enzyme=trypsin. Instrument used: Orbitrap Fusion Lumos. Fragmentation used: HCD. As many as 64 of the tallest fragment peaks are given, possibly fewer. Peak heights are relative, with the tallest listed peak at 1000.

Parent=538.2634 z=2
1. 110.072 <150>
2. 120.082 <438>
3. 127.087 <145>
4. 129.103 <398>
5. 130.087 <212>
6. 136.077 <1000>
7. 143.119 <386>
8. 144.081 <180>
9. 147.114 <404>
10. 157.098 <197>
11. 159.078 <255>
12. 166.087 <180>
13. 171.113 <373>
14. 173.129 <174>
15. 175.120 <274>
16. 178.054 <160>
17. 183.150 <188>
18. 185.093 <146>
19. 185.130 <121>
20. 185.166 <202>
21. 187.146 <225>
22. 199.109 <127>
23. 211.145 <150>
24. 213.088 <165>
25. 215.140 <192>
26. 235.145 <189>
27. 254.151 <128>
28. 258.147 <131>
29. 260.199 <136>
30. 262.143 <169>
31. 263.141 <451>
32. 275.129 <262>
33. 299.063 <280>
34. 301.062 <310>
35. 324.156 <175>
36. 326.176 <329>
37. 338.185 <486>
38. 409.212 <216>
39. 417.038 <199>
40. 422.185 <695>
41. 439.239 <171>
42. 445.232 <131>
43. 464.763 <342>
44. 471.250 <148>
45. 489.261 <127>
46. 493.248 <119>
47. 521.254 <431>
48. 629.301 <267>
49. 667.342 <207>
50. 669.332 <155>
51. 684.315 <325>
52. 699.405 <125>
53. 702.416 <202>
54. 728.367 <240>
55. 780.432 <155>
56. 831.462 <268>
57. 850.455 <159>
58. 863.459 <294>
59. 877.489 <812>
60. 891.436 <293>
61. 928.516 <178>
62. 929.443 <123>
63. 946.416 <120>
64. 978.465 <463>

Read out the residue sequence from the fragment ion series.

Since the precursor at m/z 538.2634 has charge 2+, its neutral mass is 1074.512 Da.

The y series goes from the C-terminus, and its starting value is water plus a proton (19.018):
y1 147.114: +128.096 = K
y2 262.143: +115.029 = D
y3 409.212: +147.069 = F
y5 629.301: +220.089 = possibly G + Y (order not shown)
y6 728.367: +99.066 = V
y7 891.436: +163.069 = Y
y8 978.465: +87.029 = S
Interval from the last y ion to the full peptide (MH+): 97.05 = P

Putting the steps together: PSYV{220.089}FDK. This is not a full sequence.

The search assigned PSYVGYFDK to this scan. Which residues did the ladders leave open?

GY weighs 220.085, for the gap of 220.089.
Peptide mass: 1074.502 Da (calculated).

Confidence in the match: high, 99%
Fragment ions:
Imm-F: 120.08
y1-H2O: 129.10
y1-NH3: 130.09
Imm-Y: 136.08
y1: 147.11
a2: 157.10
b2: 185.09
y2: 262.14
y3: 409.21
y5: 629.30
y6: 728.37
y7: 891.44
y8: 978.47